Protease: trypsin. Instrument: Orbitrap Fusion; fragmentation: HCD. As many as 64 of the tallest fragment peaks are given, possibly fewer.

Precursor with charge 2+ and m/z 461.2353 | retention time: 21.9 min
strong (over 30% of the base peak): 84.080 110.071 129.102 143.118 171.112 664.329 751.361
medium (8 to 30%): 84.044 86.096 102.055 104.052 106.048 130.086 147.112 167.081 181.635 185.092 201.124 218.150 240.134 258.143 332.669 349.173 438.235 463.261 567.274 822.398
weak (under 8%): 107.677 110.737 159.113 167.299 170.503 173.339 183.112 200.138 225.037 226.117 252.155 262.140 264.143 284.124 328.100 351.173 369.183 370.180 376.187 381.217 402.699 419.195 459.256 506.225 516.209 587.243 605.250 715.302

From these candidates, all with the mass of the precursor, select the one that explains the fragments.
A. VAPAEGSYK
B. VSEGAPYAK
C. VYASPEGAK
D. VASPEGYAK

Choose D, VASPEGYAK. Ion types: b and y; matched: 5 for A, 4 for B, 3 for C and 12 for D.

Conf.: 0.99
Identified fragments:
147.11 → y1
218.15 → y2
381.22 → y3
438.24 → y4
567.27 → y5
664.33 → y6
332.67 → y6++
751.36 → y7
376.19 → y7++
822.40 → y8
171.11 → b2
258.14 → b3
129.10 → y1-H2O
130.09 → y1-NH3
200.14 → y2-H2O
201.12 → y2-NH3
402.70 → y8-H2O++
240.13 → b3-H2O
143.12 → a2
167.08 → int SP-H2O
185.09 → int SP
284.12 → int PEG
84.04 → imm E-H2O
84.08 → imm K-NH3
102.06 → imm E